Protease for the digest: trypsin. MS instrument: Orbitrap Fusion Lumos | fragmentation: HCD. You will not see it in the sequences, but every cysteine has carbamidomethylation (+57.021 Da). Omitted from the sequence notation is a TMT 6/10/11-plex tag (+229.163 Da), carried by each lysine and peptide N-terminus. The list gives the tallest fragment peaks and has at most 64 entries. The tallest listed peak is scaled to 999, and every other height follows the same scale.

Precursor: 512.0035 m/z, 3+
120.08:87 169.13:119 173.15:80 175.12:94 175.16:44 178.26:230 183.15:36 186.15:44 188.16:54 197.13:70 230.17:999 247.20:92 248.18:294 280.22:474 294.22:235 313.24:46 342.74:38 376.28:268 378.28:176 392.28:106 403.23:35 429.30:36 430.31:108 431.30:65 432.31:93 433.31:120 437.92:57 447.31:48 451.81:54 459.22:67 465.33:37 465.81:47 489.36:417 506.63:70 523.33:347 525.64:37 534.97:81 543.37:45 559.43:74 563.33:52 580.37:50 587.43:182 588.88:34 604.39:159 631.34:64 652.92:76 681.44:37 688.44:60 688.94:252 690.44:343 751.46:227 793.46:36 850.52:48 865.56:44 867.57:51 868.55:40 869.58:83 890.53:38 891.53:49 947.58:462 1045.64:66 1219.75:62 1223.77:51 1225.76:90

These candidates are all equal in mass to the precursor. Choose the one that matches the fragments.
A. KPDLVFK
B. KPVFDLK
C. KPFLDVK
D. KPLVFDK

The answer is B. Count of matched b and y ions: 6 for A, 13 for B, 6 for C and 6 for D.

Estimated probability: 99%
Fragment matches:
120.08: F immonium
230.17: whole tag
294.22: b1^2
342.74: b2^2
376.28: y1
392.28: b3^2
459.22: internal PVFD
465.81: b4^2
489.36: y2
523.33: b5^2
559.43: a1
587.43: b1
604.39: y3
751.46: y4
850.52: y5
947.58: y6
1045.64: b5